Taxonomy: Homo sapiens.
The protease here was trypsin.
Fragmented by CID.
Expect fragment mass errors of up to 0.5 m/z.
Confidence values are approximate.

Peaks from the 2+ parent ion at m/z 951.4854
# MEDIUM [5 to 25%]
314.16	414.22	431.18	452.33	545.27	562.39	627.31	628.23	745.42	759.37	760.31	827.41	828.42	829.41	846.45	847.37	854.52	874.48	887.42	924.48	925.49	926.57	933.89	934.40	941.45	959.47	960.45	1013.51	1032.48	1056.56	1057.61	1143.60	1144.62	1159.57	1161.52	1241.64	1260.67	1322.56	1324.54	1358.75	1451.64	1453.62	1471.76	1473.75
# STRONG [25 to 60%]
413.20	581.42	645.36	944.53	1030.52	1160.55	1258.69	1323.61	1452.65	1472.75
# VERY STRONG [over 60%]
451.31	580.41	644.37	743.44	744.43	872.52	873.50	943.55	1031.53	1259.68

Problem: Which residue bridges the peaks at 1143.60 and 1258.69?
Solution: The difference is 115.09, which corresponds to aspartate (D), residue mass 115.03.

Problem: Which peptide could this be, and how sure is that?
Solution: {"[Acetyl]-STTVNVDSLAEYEK[TMTpro]": "very strong, 99%"}

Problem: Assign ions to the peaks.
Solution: 314.16: b3-H2O, 413.20: b4-H2O, 414.22: b4-H2O 13C, 431.18: b4, 451.31: y1, 452.33: y1 13C, 545.27: b5, 562.39: y2-H2O, 580.41: y2, 581.42: y2 13C, 627.31: b6-NH3, 644.37: b6, 743.44: y3, 759.37: b7, 827.41: y12-H2O^2, 828.42: b8-H2O, 846.45: b8, 854.52: y4-H2O, 872.52: y4, 925.49: y5-H2O, 926.57: y5-H2O 13C, 941.45: b9-H2O, 943.55: y5, 959.47: b9, 1013.51: b10-NH3, 1030.52: b10, 1056.56: y6, 1143.60: y7, 1159.57: b11, 1241.64: y8-NH3, 1258.69: y8, 1322.56: b12, 1451.64: b13, 1471.76: y10